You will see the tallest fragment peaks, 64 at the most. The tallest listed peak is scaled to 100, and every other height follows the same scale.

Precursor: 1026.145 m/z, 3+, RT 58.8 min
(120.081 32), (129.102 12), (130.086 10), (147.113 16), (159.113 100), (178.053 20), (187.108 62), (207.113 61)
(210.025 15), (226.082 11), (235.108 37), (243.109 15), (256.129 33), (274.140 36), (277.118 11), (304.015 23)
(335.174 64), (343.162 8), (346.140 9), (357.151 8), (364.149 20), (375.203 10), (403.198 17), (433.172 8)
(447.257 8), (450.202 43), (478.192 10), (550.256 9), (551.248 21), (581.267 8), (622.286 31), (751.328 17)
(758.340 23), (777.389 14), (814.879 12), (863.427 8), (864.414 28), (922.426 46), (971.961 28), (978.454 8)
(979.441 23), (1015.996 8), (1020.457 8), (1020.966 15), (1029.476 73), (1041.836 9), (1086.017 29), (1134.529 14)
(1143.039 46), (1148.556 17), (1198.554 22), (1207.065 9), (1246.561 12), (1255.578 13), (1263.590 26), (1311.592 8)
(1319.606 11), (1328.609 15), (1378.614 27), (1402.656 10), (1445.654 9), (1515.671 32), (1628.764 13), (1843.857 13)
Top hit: SVSFENQNIDVSQLHDNGIDLEATN(+0.98)GMK (0.99)
PTMs: deamidation on N25; Chemical formula: C128H202N36O50S; Calculated mass: 3075.4091 Da; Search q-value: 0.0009; Organism: Homo sapiens; Precursor neutral mass: 3075.413 Da
Peak assignments: 120.081 = immonium F, 129.102 = y1-H2O, 130.086 = y1-NH3, 147.113 = y1, 159.113 = a2, 187.108 = b2, 207.113 = int. SF-CO, 235.108 = int. SF, 243.109 = int. NQ, 256.129 = b3-H2O, 274.140 = b3, 277.118 = int. FE, 335.174 = y3, 343.162 = int. NID, 346.140 = int. SFE-H2O, 357.151 = int. NQN, 364.149 = int. SFE, 403.198 = b4-H2O, 433.172 = y4-NH3, 450.202 = y4, 478.192 = int. SFEN, 550.256 = b5, 551.248 = y5, 622.286 = y6, 751.328 = y7, 758.340 = y14^2, 814.879 = y15^2, 864.414 = y8, 922.426 = y17^2, 971.961 = y18^2, 979.441 = y9, 1020.966 = y19-NH3^2, 1029.476 = y19^2, 1086.017 = y20^2, 1134.529 = y21-NH3^2, 1143.039 = y21^2, 1198.554 = y22-NH3^2, 1207.065 = y22^2, 1246.561 = y12-NH3, 1255.578 = y23-NH3^2, 1263.590 = y12, 1319.606 = y24-H2O^2, 1328.609 = y24^2, 1378.614 = y13, 1445.654 = y26^2, 1515.671 = y14, 1628.764 = y15, 1843.857 = y17

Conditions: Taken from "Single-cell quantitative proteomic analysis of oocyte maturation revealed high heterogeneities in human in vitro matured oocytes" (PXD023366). Organism of origin: Homo sapiens. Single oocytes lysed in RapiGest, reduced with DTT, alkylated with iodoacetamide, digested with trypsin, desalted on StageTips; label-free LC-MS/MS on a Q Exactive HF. Experimental condition: material: oocyte (single cell); time: germinal vesicle stage; treatment: none (immature). enzyme=trypsin. Recorded with HCD fragmentation (instrument: Q Exactive HF).